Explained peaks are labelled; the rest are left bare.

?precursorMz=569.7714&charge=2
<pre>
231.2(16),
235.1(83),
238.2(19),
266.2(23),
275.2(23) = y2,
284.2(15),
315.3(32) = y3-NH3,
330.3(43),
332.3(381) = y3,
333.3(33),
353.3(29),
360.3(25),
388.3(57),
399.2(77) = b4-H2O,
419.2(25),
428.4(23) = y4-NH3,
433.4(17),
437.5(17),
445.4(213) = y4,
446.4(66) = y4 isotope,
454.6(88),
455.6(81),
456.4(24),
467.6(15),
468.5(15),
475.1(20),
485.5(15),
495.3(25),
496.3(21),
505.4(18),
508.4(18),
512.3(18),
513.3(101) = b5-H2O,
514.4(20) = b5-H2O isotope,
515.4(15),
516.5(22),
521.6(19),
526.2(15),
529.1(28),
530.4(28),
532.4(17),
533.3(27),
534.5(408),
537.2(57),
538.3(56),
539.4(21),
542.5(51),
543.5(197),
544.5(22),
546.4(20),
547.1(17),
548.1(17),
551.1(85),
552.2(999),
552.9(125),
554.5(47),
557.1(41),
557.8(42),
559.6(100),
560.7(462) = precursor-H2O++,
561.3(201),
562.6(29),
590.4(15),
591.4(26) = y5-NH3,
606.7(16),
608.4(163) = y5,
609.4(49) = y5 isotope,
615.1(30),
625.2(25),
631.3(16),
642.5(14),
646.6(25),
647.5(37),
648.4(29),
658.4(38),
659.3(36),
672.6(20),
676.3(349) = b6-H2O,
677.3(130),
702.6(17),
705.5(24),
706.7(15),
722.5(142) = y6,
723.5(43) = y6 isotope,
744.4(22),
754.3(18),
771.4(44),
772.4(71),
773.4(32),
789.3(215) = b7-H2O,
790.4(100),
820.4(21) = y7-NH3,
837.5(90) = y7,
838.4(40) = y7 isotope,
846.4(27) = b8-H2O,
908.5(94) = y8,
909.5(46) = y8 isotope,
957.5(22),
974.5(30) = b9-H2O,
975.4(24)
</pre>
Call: ETADNYLGQK
Estimated confidence: 99%
Error: -1.7 ppm; Explained intensity: 39%; Bond coverage: 7 of 9; Order not fixed by the main ion series: E1-T2, Q9-K10

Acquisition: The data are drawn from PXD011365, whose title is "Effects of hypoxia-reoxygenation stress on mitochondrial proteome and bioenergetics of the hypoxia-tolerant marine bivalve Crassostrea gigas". Sample species: Magallana gigas. Sample details: material: gill mitochondria; extract: phosphoprotein-enriched mitochondrial proteins. For digestion, trypsin was used. Fragment m/z values are accurate only to about 0.5.